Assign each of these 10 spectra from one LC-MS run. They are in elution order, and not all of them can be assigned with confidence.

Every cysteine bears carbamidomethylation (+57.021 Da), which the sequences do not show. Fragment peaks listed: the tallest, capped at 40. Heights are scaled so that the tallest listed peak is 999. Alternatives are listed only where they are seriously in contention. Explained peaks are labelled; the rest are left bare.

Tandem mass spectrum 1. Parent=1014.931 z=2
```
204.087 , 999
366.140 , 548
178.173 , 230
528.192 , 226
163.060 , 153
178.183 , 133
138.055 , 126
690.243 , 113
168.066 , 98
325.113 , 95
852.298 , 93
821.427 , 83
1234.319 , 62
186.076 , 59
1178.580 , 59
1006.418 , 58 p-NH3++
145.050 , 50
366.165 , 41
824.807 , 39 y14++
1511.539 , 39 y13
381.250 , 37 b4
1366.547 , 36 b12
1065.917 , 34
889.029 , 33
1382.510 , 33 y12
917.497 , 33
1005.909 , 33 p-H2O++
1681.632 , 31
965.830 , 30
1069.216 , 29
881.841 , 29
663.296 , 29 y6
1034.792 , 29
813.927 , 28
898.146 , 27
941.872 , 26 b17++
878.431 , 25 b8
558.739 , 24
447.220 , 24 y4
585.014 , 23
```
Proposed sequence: PAVIHECAEEDDSENGEK [90%]

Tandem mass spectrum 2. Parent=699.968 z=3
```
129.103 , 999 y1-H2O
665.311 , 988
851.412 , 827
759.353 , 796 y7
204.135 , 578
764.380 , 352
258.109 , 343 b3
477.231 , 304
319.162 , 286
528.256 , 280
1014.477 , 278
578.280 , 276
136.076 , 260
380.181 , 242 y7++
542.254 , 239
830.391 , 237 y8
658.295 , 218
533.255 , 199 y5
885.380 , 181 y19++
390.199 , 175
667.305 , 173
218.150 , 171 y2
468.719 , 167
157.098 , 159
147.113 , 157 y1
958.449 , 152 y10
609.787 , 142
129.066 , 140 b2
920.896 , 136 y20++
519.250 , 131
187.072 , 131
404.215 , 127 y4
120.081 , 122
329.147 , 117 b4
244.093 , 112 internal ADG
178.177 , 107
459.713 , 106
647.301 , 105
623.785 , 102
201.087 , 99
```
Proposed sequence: AGEASAESTGAADGAAPEEGEAK with a sodium ion in place of a proton (+21.982 Da); the site is not settled [40%] or none of these [60%]

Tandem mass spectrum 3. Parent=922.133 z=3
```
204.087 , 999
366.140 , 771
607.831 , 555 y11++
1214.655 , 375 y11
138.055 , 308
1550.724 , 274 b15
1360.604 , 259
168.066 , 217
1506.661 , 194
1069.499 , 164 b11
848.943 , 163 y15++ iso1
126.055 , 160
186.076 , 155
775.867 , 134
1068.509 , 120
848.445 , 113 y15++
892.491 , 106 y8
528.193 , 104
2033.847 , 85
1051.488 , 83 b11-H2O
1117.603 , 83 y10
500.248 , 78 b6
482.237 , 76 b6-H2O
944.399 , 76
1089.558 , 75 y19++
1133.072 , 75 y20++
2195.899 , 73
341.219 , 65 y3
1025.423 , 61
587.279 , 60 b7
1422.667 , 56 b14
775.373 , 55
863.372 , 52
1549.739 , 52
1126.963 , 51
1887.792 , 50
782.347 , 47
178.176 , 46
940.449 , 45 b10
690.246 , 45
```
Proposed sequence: GSGVAQSPQQQ[Deamidated]PQQQPPQPQQPTPPK [35%] or GSGVAQSPQQQPQ[Deamidated]QQPPQPQQPTPPK [25%] or GSGVAQSPQQQPQQ[Deamidated]QPPQPQQPTPPK [20%] or none of these [20%]
Same sequence; the site is what is uncertain.

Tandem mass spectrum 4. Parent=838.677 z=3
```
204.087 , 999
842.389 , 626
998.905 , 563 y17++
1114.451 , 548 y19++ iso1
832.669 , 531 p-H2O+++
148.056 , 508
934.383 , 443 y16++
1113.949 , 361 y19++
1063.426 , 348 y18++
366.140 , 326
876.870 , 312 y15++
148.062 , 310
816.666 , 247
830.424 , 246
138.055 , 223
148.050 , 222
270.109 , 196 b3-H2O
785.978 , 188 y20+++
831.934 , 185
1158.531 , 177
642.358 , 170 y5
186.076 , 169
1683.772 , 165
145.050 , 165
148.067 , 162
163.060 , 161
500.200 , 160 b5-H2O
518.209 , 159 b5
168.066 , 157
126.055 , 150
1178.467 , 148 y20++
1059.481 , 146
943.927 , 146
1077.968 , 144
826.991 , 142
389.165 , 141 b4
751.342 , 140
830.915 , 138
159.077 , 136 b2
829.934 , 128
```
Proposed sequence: ASETEEN[Deamidated]GSDSFMHSM[Oxidation]DPQLER [50%] or ASETEEN[Deamidated]GSDSFM[Oxidation]HSMDPQLER [40%]
Same sequence; the site is what is uncertain.

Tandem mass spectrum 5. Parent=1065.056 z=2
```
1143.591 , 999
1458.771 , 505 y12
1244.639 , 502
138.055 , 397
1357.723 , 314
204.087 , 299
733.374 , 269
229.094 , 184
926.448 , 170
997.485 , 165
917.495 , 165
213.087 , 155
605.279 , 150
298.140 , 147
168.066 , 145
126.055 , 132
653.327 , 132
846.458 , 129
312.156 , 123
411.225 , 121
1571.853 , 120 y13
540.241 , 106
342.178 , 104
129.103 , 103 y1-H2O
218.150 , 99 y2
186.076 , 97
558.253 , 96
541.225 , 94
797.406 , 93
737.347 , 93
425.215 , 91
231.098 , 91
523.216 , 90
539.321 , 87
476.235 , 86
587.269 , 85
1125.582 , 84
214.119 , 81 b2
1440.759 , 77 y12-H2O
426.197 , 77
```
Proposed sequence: VNDDIIVNWVNETLREAK selected as M+1 [75%] or VN[Deamidated]DDIIVNWVNETLREAK [5%] or none of these [20%]
Deamidation and a 13C precursor both add about 1 Da.

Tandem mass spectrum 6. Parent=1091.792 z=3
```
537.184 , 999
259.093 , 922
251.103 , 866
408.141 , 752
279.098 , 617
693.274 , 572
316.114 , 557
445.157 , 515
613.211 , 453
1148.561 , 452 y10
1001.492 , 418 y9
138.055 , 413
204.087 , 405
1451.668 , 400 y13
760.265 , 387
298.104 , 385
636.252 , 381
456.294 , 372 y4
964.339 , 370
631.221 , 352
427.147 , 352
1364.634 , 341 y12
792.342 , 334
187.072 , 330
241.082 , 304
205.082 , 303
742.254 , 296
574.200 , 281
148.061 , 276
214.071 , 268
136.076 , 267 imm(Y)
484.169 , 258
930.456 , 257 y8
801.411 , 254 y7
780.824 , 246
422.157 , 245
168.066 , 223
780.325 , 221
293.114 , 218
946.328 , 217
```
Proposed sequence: RTDS[Phospho]THSSNESEYTFSSEFAETEDIAPR [20%] or RTDSTHS[Phospho]SNESEYTFSSEFAETEDIAPR [20%] or RTDSTHSS[Phospho]NESEYTFSSEFAETEDIAPR [15%] or RTDSTHSSNES[Phospho]EYTFSSEFAETEDIAPR [10%] or none of these [35%]
Same sequence; the site is what is uncertain.

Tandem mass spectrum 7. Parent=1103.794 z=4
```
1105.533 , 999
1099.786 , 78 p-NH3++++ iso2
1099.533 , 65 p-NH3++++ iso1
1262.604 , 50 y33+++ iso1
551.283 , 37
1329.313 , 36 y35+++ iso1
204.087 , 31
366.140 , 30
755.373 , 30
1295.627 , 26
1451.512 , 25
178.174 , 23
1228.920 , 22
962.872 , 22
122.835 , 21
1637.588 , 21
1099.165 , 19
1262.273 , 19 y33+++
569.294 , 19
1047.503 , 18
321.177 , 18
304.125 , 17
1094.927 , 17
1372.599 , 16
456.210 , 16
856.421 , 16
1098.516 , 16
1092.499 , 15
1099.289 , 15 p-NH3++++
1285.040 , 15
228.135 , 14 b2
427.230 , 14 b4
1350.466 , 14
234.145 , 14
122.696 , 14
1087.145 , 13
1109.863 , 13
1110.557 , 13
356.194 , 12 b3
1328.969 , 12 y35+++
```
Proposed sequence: LNQATVTSNRPGLFYGQCSEICGSNHSFMPIVLEM[Oxidation]VPLK selected as M+1 [45%] or none of these [55%]

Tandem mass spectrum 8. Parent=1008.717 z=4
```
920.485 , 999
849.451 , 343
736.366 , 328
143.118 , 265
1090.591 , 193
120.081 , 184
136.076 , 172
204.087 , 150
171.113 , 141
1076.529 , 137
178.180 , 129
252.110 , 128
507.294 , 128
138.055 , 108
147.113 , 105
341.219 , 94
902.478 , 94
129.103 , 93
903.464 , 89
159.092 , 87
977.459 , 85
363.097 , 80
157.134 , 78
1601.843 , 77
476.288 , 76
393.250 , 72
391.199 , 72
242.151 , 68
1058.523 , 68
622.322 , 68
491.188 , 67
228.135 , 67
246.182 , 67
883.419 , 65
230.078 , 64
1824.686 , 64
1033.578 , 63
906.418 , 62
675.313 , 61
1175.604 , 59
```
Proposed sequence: no confident match

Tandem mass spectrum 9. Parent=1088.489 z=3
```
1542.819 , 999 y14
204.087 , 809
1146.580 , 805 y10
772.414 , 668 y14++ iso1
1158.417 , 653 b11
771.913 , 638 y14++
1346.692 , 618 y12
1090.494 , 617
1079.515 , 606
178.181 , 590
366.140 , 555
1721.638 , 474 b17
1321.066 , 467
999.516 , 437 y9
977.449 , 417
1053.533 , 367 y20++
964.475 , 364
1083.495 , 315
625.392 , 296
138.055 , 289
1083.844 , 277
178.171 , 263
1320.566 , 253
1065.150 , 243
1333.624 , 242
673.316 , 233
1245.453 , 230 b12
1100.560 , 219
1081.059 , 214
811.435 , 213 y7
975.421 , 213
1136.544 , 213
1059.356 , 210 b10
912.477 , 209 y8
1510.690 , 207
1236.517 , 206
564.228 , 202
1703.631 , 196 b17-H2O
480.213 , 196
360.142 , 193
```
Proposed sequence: SCGSSCADSFVSSSSSQPVSLFSTSQVHDLI [45%] or SCGSSCADSFVSSSSSQPVSIFSTSQVHDLI [45%]
The I/L forms fit the peaks equally well.

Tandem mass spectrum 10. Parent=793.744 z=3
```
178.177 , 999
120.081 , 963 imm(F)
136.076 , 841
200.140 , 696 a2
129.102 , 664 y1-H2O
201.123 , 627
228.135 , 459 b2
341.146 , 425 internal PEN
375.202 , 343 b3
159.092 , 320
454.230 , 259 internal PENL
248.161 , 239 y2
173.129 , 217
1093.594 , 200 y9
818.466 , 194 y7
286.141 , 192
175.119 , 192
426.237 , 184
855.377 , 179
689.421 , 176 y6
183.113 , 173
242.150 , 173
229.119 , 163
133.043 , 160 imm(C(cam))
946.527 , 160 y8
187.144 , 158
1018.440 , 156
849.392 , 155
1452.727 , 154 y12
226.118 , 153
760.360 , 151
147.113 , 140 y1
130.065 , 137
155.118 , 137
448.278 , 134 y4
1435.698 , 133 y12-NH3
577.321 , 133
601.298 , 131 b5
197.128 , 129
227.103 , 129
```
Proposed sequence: NLFPENLVQACFQQ[Deamidated]IQTVTK [60%] or NLFPENLVQACFQQIQ[Deamidated]TVTK [40%]
Same sequence; the site is what is uncertain.

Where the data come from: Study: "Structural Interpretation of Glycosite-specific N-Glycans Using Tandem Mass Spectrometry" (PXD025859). Sample details: organism: Mus musculus; material: brain; treatment: hexosaminidase. The digest was prepared with trypsin. The spectra come from Orbitrap Fusion Lumos, and fragmentation was by HCD.